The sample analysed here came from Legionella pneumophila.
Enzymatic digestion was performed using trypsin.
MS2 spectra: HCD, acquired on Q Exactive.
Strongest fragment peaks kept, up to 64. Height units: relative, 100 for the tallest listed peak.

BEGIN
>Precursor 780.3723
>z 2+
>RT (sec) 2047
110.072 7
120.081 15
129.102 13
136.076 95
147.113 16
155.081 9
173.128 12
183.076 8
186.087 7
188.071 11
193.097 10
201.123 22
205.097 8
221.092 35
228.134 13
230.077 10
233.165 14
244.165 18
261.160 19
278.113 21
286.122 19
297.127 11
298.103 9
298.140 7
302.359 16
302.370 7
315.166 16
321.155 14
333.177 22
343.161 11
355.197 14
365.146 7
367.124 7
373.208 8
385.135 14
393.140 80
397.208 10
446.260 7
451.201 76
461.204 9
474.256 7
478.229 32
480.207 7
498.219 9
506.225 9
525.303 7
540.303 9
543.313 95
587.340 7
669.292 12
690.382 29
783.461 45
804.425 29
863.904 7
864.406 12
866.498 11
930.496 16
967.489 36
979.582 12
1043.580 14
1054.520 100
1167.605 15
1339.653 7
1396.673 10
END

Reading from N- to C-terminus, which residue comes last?
K, lysine.

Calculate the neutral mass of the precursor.
1558.730 Da; that is (m/z − 1.00728) times 2.

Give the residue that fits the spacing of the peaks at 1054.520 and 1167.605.
The observed gap, 113.085, agrees with the residue mass of leucine or isoleucine (L/I), 113.084.

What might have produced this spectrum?
YGGDISYNFPLGEK
Match confidence: 0.99
Next best: none close

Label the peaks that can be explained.
120.081  immonium F
129.102  y1-H2O
136.076  immonium Y
147.113  y1
173.128  int IS-CO
193.097  a2
201.123  int IS
221.092  b2
230.077  int GGD
278.113  b3
315.166  y3-H2O
333.177  y3
343.161  int GGDI
365.146  a4
393.140  b4
397.208  int PLGE
446.260  y4
478.229  a5
506.225  b5
525.303  y5-H2O
543.313  y5
690.382  y6
804.425  y7
967.489  y8
1054.520  y9
1167.605  y10
1339.653  y12
1396.673  y13